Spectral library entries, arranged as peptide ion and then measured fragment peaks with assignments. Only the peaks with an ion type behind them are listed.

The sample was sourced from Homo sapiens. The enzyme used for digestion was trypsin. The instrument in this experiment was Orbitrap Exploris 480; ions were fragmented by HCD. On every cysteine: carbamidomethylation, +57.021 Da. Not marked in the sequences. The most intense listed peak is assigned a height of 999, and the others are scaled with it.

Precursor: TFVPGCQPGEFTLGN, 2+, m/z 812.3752
<pre>
120.081 <155> = immonium F
133.060 <263> = y1
173.055 <144> = y2-NH3
190.082 <219> = y2
221.128 <475> = a2
249.123 <999> = b2
284.123 <80> = internal PGE
303.168 <182> = y3
348.191 <272> = b3
404.212 <95> = y4
431.190 <63> = internal PGEF
443.169 <246> = internal PGCQ
645.325 <81> = internal PGEFTL
762.355 <91> = a7
790.349 <253> = b7
834.394 <392> = y8
1073.475 <107> = b10
1259.542 <89> = y12-NH3
1276.565 <266> = y12
</pre>
Estimated confidence: 0.99

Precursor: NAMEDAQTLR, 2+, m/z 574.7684
<pre>
158.092 <631> = a2
175.119 <107> = y1
186.087 <524> = b2
233.095 <61> = internal ME-CO
261.091 <92> = internal ME
288.203 <51> = y2
300.100 <41> = b3-NH3
317.128 <210> = b3
376.117 <37> = internal MED
389.250 <99> = y3
473.226 <32> = y8-H2O^2
482.237 <56> = y8^2
517.310 <89> = y4
588.345 <335> = y5
703.372 <593> = y6
814.404 <119> = y7-H2O
832.414 <999> = y7
963.453 <963> = y8
1034.494 <66> = y9
</pre>
Estimated confidence: 0.99

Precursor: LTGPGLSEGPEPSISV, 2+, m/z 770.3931
<pre>
118.086 <168> = y1
167.081 <259> = internal PS-H2O
185.091 <156> = internal PS
201.122 <136> = internal LS
205.118 <999> = y2
280.166 <153> = internal PSI-H2O
298.175 <115> = internal PSI
385.210 <116> = internal PSIS
502.283 <627> = y5
521.306 <290> = b6-H2O
539.317 <331> = b6
541.264 <91> = internal PGLSEG
626.345 <109> = b7
737.375 <174> = b8-H2O
755.389 <206> = b8
812.415 <179> = b9
1020.497 <284> = b11-H2O
1038.509 <894> = b11
1204.581 <713> = b13-H2O
1222.583 <295> = b13
1317.678 <210> = b14-H2O
1335.679 <189> = b14
</pre>
Estimated confidence: 0.99